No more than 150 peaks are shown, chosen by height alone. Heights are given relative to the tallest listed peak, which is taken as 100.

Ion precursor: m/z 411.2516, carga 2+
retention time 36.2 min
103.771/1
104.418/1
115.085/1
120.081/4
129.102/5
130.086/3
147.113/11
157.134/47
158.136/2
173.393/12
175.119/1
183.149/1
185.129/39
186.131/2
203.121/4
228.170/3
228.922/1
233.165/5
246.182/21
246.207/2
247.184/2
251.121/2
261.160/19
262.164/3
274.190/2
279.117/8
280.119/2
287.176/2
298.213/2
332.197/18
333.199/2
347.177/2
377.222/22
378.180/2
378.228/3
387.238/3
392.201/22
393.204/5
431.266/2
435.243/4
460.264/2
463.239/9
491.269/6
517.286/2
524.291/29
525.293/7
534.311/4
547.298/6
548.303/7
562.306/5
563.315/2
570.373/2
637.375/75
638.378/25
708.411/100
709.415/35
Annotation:
mz,ion
147.11,y1
246.18,y2
377.22,y3
524.29,y4
637.38,y5
708.41,y6
185.13,b2
298.21,b3
129.10,y1-H2O
130.09,y1-NH3
228.17,y2-H2O
157.13,a2
233.17,internal LF-CO
251.12,internal FM-CO
261.16,internal LF
279.12,internal FM
332.20,internal ALF
392.20,internal LFM
463.24,internal ALFM
491.27,internal LFMV
120.08,F immonium
158.14,a2 13C
186.13,b2 13C
247.18,y2 13C
262.16,internal LF 13C
280.12,internal FM 13C
333.20,internal ALF 13C
378.23,y3 13C
393.20,internal LFM 13C
525.29,y4 13C
638.38,y5 13C
709.42,y6 13C
Proposed sequence: IALFMVK
Conf.: near certain, 99%
Modified residues: none | Molecular formula: C40H68N8O8S | Error: +0.7 ppm | Explained intensity: 88% | Cleavages seen: 6 of 6 | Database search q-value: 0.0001 | From protein: Recombination protein RecR (recR, A0A0D8FTF8) | Location: 27-33 | Species: Ferrimicrobium acidiphilum | Order not fixed by the main ion series: none

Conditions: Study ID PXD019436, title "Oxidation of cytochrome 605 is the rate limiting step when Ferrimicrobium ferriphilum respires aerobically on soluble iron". The sample analysed here came from Ferrimicrobium acidiphilum DSM 19497. Proteins were subjected to digestion with trypsin. Acquisition details: instrument Orbitrap Fusion, fragmentation HCD.